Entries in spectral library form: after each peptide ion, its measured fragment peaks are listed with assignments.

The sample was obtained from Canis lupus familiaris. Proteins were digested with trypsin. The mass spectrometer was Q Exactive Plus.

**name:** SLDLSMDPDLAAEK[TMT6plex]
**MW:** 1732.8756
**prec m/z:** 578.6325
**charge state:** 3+
101.071 = 12%
102.055 = 8% = E immonium
103.054 = 6%
104.053 = 4% = M immonium
110.071 = 10%
115.087 = 6%
120.081 = 100%
133.061 = 14%
136.076 = 20%
143.081 = 8%
155.081 = 3%
157.133 = 2%
165.102 = 3%
169.133 = 5%
173.092 = 4%
173.128 = 71% = a_2
175.119 = 3%
177.102 = 10%
181.059 = 2%
183.112 = 2% = b_2-H2O
185.092 = 4%
185.127 = 3%
191.085 = 5%
197.128 = 2%
199.071 = 2%
201.087 = 4%
201.123 = 41% = b_2
205.097 = 4%
213.087 = 30%
219.079 = 5%
226.081 = 4%
227.066 = 10%
229.118 = 9%
230.170 = 37% = tag ion
241.093 = 2%
242.076 = 8%
243.108 = 11%
244.092 = 8%
244.158 = 2% = y_2-H2O++
247.074 = 3%
248.180 = 2%
257.171 = 3%
259.103 = 6%
276.133 = 4%
298.139 = 7% = b_3-H2O
298.173 = 2%
315.260 = 5%
316.113 = 2%
316.150 = 42% = b_3
326.170 = 8% = internal-PDL
328.114 = 11% = internal-DPD
334.106 = 9% = internal-SMD
343.253 = 7%
375.273 = 2%
376.275 = 57% = y_1
385.171 = 3%
393.234 = 2%
397.206 = 4% = internal-PDLA
400.276 = 6%
401.236 = 2%
429.182 = 2%
429.235 = 4% = b_4
441.195 = 2% = internal-DPDL
447.188 = 4% = internal-DLSM
487.310 = 7% = y_2-H2O
491.304 = 6%
501.323 = 7%
505.318 = 44% = y_2
513.334 = 4%
516.267 = 3% = b_5
528.329 = 3%
529.318 = 31%
546.184 = 3%
562.217 = 4%
575.356 = 2%
576.355 = 50% = y_3
604.363 = 2%
619.359 = 2%
623.343 = 10%
628.405 = 3%
647.393 = 26% = y_4
664.384 = 6%
692.381 = 14%
698.438 = 2%
699.442 = 4%
721.402 = 3%
731.393 = 2%
734.385 = 3%
736.425 = 11%
744.325 = 2% = b_7-H2O
749.402 = 50%
760.477 = 6% = y_5
762.331 = 5% = b_7
805.418 = 3%
868.474 = 14%
875.499 = 3% = y_6
896.471 = 10%
972.552 = 5% = y_7
974.399 = 3%
1024.518 = 3%
$$$$
Confidence in the match: near certain, 99%